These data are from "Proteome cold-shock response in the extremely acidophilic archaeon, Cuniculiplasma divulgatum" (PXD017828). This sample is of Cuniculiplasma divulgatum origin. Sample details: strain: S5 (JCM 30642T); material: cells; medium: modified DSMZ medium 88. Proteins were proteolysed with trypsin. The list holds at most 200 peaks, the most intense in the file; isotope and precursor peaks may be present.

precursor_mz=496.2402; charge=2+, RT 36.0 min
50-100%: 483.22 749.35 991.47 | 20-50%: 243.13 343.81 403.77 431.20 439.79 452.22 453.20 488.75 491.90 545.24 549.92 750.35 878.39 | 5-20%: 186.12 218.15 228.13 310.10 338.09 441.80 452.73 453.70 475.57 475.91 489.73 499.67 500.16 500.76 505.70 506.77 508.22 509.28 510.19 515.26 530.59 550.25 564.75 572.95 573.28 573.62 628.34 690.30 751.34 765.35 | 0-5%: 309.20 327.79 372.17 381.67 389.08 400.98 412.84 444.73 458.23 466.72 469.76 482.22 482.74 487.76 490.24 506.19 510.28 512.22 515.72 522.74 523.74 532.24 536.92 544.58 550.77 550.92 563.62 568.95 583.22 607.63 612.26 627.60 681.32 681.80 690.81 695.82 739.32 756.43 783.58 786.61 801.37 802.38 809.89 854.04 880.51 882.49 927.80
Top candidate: IEAAMEEAK
Conf.: 0.90
Other contenders: n/a
Modified residues: none
Calculated monoisotopic mass: 990.4692 Da
Error: -3.4 ppm
Share of listed intensity explained: 23%
Bonds covered: 3 of 8
Protein match: SBDS family ribosome maturation protein (CPM_0329, A0A1N5SVG5)
Location: 124-132
Protein's organism: Cuniculiplasma divulgatum
Neutral mass: 990.466 Da
Residues the ladder does not order: A3-E7, A8-K9
Ions assigned: y2 (218.15), b2 (243.13), y4-18 (458.23), y7 (749.35), y7 13C (750.35), y8 (878.39), parent (991.47)